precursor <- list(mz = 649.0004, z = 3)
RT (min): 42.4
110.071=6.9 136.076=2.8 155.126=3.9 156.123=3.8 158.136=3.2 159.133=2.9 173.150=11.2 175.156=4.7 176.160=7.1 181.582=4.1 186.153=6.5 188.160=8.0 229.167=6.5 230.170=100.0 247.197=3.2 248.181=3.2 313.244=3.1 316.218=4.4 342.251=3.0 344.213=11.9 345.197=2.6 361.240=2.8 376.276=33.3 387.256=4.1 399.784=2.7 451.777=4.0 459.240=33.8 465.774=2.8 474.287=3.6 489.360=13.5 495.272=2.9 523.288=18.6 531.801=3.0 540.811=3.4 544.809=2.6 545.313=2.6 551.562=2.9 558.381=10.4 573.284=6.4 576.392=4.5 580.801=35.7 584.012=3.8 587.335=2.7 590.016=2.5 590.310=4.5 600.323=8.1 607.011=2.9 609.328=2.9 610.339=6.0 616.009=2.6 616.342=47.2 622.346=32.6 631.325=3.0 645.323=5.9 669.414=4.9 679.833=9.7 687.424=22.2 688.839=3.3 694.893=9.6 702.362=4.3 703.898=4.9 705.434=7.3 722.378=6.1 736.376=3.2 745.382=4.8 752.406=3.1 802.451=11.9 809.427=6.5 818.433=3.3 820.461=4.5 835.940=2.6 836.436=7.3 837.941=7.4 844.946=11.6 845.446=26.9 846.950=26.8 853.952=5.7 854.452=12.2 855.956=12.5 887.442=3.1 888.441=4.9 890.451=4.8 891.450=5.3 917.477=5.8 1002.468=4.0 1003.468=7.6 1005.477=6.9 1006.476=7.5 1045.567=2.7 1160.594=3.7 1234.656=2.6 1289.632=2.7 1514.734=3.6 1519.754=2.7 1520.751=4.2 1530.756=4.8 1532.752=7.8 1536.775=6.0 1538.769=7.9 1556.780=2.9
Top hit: [+229.1629]-NDNK[+229.1629]DDES[+79.9663]LK[+229.1629]
Estimated probability: 99%
Lower-ranked matches: none
Mass error: -0.8 ppm
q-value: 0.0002
Source protein: WD repeat-containing protein, putative (PF3D7_1218900, Q8I5L8)
Location: 196-205
Precursor neutral mass: 1943.979 Da
Order not shown by the fragments: none
Explained peaks:
376.28,y1
489.36,y2
344.21,b1
459.24,b2
573.28,b3
465.77,b4++
1045.57,b5
523.29,b5++
1160.59,b6
580.80,b6++
1289.63,b7
645.32,b7++
558.38,y3-H3PO4
687.42,y4-H3PO4
802.45,y5-H3PO4
917.48,y6-H3PO4
694.89,y8-H3PO4++
752.41,y9-H3PO4++
679.83,b8-H3PO4++
736.38,b9-H3PO4++
316.22,a1
616.34,precursor-H3PO4+++
587.34,internal DNK[+229.1629]
702.36,internal DNK[+229.1629]D
230.17,intact tag

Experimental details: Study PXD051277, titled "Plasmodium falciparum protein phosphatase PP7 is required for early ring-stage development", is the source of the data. The sample comes from Plasmodium falciparum 3D7. Conditions of this sample: strain: 3D7 DiCre PP7-HA:loxP; material: schizonts (saponin-lysed parasite pellet); medium: RPMI 1640 with Albumax II in human erythrocytes; extract: SMOAC phosphopeptide enrichment, basic reversed-phase fractionation; tmt channels: vehicle (DMSO) vs rapamycin-induced PP7 disruption, 5 each; fraction: fraction 4. The proteins underwent trypsin digestion. Mass spectrometer Orbitrap Eclipse, fragmentation HCD.